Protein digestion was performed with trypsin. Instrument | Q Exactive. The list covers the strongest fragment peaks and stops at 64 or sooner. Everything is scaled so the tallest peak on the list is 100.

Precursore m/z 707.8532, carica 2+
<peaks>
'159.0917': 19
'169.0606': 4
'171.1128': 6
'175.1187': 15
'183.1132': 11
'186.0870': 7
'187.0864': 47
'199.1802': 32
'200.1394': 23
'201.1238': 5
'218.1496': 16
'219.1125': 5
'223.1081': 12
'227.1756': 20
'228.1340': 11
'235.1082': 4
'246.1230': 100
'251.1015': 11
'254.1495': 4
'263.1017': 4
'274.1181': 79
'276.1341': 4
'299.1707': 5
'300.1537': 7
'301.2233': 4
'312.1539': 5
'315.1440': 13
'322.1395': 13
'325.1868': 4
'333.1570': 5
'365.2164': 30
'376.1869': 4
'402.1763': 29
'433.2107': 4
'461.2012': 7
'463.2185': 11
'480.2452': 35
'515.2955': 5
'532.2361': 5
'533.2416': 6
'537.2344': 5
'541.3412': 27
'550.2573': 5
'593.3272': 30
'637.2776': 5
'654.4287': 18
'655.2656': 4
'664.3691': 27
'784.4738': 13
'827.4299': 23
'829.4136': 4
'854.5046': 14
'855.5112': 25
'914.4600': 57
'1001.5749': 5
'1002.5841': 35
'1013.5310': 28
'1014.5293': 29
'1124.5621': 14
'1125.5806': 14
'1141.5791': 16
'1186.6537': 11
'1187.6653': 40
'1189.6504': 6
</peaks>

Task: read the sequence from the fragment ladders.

Precursor m/z 707.8532 at 2+ works out to 1413.692 Da neutral mass.

Starting from water plus a proton (19.018), the y series reads from the C-terminus:
y2 218.1496: +199.1318 = a gap that could be A + K
y3 365.2164: +147.0668 = F
y4 480.2452: +115.0288 = D
y5 593.3272: +113.0820 = L/I
y6 664.3691: +71.0419 = A
y7 827.4299: +163.0608 = Y
y8 914.4600: +87.0301 = S
y9 1013.5310: +99.0710 = V
y10 1141.5791: +128.0481 = Q
From: last y ion; to: whole peptide (MH+); difference: 273.12 = a gap that could be C(+57.02) + L/I, or S + W

b ions read from the N-terminal end; the starting point is a proton (1.007):
b2 274.1181: +273.1108 = a gap that could be C(+57.02) + L/I, or S + W
b3 402.1763: +128.0582 = Q

These steps get as far as (273.1108 Da)QVSYALDF(199.1318 Da), leaving the gaps open. L is written for L/I.

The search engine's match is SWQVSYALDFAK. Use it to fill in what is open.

Gap 273.1108 -> SW (273.111)
Gap 199.1318 -> AK (199.132)
Total: 1413.693 Da calculated, 1413.692 Da from the precursor.

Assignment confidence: 0.99
Assignments: 159.0917 -> imm(W), 200.1394 -> y2-H2O, 201.1238 -> y2-NH3, 218.1496 -> y2, 219.1125 -> int(FA), 223.1081 -> int(SY-CO), 228.1340 -> int(QV), 235.1082 -> int(YA), 246.1230 -> a2, 251.1015 -> int(SY), 263.1017 -> int(DF), 274.1181 -> b2, 300.1537 -> int(ALD), 315.1440 -> int(WQ), 322.1395 -> int(SYA), 365.2164 -> y3, 376.1869 -> int(LDF), 402.1763 -> b3, 463.2185 -> y4-NH3, 480.2452 -> y4, 593.3272 -> y5, 664.3691 -> y6, 827.4299 -> y7, 914.4600 -> y8, 1013.5310 -> y9, 1014.5293 -> y9 13C, 1124.5621 -> y10-NH3, 1141.5791 -> y10
Likely co-fragmented peptide: LIGQFAELPIVGR, charge 2, m/z 706.92; its peaks: 175.1187 -> y1, 227.1756 -> b2, 541.3412 -> y5, 654.4287 -> y6, 854.5046 -> y8, 1001.5749 -> y9, 1186.6537 -> y11